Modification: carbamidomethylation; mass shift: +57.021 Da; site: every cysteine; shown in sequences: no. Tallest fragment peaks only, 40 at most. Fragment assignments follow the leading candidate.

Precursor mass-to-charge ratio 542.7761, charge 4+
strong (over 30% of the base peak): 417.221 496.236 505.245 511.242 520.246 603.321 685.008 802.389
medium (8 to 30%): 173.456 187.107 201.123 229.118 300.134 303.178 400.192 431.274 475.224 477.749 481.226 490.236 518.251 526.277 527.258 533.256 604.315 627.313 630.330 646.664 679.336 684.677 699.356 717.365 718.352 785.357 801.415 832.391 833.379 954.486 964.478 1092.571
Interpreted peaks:
303.178  y3
417.221  y4
630.330  y6
802.389  y8
699.356  b6
954.486  b9
477.749  b9++
526.277  b10++
627.313  b11++
400.192  y4-NH3
785.357  y8-NH3
Top hit: TPKKEDPASPW(ox)LGDNVNAGR
Conf.: 40%
Alternatives: another sequence or form (confidence 60%)
Observed mass: 2167.075 Da

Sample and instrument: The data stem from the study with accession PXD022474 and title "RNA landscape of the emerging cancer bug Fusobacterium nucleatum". Organism: Fusobacterium nucleatum subsp. nucleatum ATCC 23726. Experimental condition: strain: ATCC 23726. Digestion enzyme: trypsin. Mass spectrometer Orbitrap Fusion, fragmentation HCD.